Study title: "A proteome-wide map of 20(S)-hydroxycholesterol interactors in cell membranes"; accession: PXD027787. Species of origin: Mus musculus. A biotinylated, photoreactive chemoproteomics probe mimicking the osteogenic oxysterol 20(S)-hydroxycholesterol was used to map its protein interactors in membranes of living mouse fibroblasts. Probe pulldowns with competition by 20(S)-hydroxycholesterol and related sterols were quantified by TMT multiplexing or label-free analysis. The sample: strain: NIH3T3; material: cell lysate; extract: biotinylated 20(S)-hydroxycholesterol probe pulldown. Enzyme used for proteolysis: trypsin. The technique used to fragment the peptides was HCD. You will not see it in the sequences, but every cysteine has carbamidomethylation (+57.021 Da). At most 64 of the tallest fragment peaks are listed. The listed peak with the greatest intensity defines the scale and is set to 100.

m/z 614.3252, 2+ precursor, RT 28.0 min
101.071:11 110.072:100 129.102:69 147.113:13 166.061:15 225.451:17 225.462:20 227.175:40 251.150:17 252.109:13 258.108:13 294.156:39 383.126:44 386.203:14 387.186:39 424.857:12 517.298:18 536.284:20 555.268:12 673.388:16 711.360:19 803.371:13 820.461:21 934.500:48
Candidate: (+43.01)-IHNFGVIQEK
Confidence: high, 85%
Formula: C55H86N16O16 | Precursor mass error: -4.0 ppm | Share of listed intensity explained: 72% | Backbone bonds with an ion: 6 of 9 | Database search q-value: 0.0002 | Source protein: Very long-chain specific acyl-CoA dehydrogenase, mitochondrial (Acadvl, P50544) | Protein positions: 374-383 | Protein's organism: Mus musculus | Measured neutral mass: 1226.636 Da | Residues whose order the peaks leave open: G5-V6, I7-E9
Peak labels:
  101.071 imm Q
  110.072 imm H
  129.102 a(1)+
  147.113 y(1)+
  252.109 internal-HN
  258.108 internal-QE
  294.156 b(2)+
  386.203 y(3)-H2O+
  387.186 y(3)-NH3+
  517.298 y(4)+
  536.284 y(9)++
  555.268 b(4)+
  673.388 y(6)+
  711.360 b(6)+
  820.461 y(7)+
  934.500 y(8)+